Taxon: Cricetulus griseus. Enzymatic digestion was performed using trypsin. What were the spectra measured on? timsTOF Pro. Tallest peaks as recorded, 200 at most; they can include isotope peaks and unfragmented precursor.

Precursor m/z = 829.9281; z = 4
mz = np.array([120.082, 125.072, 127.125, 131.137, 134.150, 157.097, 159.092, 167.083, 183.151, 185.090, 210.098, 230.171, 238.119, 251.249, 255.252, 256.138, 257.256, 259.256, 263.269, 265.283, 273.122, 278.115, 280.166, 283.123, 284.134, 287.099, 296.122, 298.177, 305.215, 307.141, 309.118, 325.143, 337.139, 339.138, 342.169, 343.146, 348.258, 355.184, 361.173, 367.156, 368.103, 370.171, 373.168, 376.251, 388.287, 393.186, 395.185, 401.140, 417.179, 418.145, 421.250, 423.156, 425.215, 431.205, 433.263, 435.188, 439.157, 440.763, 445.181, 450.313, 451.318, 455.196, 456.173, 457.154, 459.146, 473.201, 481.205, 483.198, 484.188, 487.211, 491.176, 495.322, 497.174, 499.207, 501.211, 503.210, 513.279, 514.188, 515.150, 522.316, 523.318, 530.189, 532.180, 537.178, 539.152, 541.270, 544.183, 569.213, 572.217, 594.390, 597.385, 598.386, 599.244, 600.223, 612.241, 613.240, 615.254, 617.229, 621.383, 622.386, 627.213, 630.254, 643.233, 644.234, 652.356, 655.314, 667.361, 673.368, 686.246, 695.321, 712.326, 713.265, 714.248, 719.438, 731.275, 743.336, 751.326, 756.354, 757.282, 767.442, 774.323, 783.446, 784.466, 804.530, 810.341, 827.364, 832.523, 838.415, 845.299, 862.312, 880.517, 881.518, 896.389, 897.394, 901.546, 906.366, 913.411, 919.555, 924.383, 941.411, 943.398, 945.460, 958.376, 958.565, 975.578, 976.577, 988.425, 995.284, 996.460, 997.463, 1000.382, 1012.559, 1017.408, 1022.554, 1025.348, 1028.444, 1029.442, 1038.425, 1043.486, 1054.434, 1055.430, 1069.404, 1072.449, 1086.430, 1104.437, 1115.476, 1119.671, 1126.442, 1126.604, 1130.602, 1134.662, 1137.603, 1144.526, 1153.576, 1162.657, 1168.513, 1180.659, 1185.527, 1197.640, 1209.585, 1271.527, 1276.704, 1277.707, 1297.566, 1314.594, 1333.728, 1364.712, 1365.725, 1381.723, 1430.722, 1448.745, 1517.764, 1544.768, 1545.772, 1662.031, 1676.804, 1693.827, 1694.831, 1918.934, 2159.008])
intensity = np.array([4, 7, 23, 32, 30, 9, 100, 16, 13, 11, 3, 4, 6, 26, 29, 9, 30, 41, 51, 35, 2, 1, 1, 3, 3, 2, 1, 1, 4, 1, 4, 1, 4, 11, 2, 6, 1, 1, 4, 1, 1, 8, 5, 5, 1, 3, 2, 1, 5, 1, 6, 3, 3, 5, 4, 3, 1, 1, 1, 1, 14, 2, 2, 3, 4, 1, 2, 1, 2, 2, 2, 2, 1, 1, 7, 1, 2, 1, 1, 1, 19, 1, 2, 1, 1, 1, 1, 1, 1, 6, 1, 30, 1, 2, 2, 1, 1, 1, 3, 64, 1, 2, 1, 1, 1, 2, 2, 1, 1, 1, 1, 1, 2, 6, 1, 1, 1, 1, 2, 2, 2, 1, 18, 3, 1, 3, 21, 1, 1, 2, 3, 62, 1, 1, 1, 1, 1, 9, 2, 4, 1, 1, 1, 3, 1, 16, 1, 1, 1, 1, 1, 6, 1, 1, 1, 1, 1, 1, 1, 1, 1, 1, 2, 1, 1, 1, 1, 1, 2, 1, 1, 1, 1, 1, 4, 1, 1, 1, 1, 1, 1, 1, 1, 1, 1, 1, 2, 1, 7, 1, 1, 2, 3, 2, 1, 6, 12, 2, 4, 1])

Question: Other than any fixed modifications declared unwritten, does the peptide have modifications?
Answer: Yes. Modification list: a TMTpro tag on the N-terminus and a TMTpro tag on K24.

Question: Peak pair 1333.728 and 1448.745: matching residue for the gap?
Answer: Gap 115.017: aspartate (D), residue mass 115.027.

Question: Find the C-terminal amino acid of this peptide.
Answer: Lysine, symbol K.

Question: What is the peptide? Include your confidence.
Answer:
* [TMTpro]-AFVPISGWNGDNMLEPSANMPWFK[TMTpro] - 99%

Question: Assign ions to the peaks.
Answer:
120.082: imm. F
127.125: reporter
131.137: reporter
134.150: reporter
157.097: int PS-CO
159.092: imm. W
167.083: int PS-H2O
185.090: int PS
280.166: int PIS-H2O
287.099: int NGD
298.177: int PIS
305.215: cleaved tag
348.258: a1+
370.171: int PSAN
376.251: b1+
401.140: int NGDN
431.205: int PWF
445.181: int SGWN
451.318: y1+
495.322: a2+
501.211: int PSANM
523.318: b2+
594.390: a3+
598.386: y2+
622.386: b3+
655.314: int PISGWN
719.438: b4+
767.442: y3-NH3+
784.466: y3+
804.530: a5+
832.523: b5+
881.518: y4+
901.546: b6-H2O+
919.555: b6+
958.565: b7-H2O+
976.577: b7+
1012.559: y5+
1126.604: y6+
1134.662: a8+
1162.657: b8+
1197.640: y7+
1276.704: b9+
1277.707: b9+ iso1
1333.728: b10+
1381.723: y9+
1448.745: b11+
1544.768: b12-H2O+
1545.772: b12-H2O+ iso1
1676.804: b13-NH3+
1693.827: b13+
1694.831: b13+ iso1
1918.934: b15-NH3+